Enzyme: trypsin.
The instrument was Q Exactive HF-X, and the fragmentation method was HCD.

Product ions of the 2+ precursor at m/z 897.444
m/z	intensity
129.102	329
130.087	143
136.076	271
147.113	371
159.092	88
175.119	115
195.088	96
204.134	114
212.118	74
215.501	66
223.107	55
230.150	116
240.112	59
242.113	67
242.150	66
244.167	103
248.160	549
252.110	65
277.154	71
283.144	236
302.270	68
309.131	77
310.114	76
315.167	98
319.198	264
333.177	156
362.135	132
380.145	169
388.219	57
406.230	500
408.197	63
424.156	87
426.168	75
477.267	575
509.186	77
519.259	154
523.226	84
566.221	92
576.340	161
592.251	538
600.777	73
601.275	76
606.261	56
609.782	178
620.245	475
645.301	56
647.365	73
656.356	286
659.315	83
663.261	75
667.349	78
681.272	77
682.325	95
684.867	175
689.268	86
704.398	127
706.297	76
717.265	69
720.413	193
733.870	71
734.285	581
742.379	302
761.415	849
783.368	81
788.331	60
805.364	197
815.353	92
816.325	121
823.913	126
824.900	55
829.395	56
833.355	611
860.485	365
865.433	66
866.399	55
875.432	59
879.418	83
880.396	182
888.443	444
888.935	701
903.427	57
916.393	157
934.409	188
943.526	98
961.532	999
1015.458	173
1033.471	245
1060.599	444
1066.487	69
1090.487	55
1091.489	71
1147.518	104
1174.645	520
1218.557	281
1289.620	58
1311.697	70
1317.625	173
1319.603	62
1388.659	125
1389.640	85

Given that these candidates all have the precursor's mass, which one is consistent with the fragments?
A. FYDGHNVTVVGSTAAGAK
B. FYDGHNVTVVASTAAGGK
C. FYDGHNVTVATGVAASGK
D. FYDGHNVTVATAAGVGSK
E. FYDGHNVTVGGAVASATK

E: FYDGHNVTVGGAVASATK.

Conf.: near certain, 99%
Fragment annotation: y(1)-H2O (129.102); y(1)-NH3 (130.087); Y immonium (136.076); y(1) (147.113); int GH (195.088); y(2)-H2O (230.150); int AVA (242.150); y(2) (248.160); int HN (252.110); a(2) (283.144); int GHN (309.131); int DGH (310.114); int NVT (315.167); y(3) (319.198); y(4)-H2O (388.219); y(4) (406.230); int GHNV (408.197); int DGHN (424.156); b(3) (426.168); y(5) (477.267); y(6) (576.340); a(5) (592.251); b(12)-H2O++ (600.777); b(12)-H2O++ isotope (601.275); b(12)++ (609.782); b(5) (620.245); y(14)++ (656.356); b(13)++ (659.315); y(15)++ (684.867); y(8) (704.398); a(6) (706.297); b(6)-NH3 (717.265); y(16)-NH3++ (733.870); b(6) (734.285); y(16)++ (742.379); y(9) (761.415); a(7) (805.364); b(7)-H2O (815.353); b(7)-NH3 (816.325); y(17)++ (823.913); b(7) (833.355); y(10) (860.485); p-H2O++ (888.443); p-NH3++ (888.935); b(8)-H2O (916.393); b(8) (934.409); y(11)-H2O (943.526); y(11) (961.532); b(9)-H2O (1015.458); b(9) (1033.471); y(12) (1060.599); b(10) (1090.487); b(10) isotope (1091.489); b(11) (1147.518); y(13) (1174.645); b(12) (1218.557); a(13) (1289.620); y(14) (1311.697); b(13) (1317.625); b(14) (1388.659)